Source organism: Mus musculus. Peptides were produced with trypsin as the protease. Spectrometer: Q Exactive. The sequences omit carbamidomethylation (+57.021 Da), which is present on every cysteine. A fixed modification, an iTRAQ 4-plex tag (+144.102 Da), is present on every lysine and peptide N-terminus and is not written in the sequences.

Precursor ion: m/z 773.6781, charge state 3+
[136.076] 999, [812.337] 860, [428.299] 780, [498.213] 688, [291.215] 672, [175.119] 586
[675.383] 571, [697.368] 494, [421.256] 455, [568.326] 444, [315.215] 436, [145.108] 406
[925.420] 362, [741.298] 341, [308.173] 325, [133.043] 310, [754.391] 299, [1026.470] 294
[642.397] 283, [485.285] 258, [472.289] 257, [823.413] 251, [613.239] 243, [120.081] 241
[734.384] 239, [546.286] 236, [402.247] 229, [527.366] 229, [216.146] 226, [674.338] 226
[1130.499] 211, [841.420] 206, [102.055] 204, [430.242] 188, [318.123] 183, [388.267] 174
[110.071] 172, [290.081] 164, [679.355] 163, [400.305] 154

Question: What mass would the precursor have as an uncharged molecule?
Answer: M = (m/z − 1.00728) × 3 = 2318.012 Da.

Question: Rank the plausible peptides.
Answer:
* YIFEGSCEYTLAQDYCR - 0.99

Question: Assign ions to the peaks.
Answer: 102.055 imm E, 120.081 imm F, 133.043 imm C(cam), 136.076 imm Y, 145.108 whole tag, 175.119 y1+, 290.081 internal-CE, 308.173 b1+, 318.123 y2-NH3+, 421.256 b2+, 498.213 y3+, 568.326 b3+, 613.239 y4+, 679.355 b4-H2O+, 697.368 b4+, 741.298 y5+, 754.391 b5+, 812.337 y6+, 823.413 b6-H2O+, 841.420 b6+, 925.420 y7+, 1026.470 y8+, 1130.499 b8+

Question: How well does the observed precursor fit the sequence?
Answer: The computed m/z is 773.6775; the error is therefore +0.8 ppm.

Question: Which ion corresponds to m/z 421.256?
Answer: m/z 421.256: b2+, the first 2 residues (YI), charge 1+.

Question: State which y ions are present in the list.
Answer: y1, y3, y4, y5, y6, y7 and y8.

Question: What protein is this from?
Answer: Mucin-2 (Muc5b, E9Q5I3), residues 915 to 931.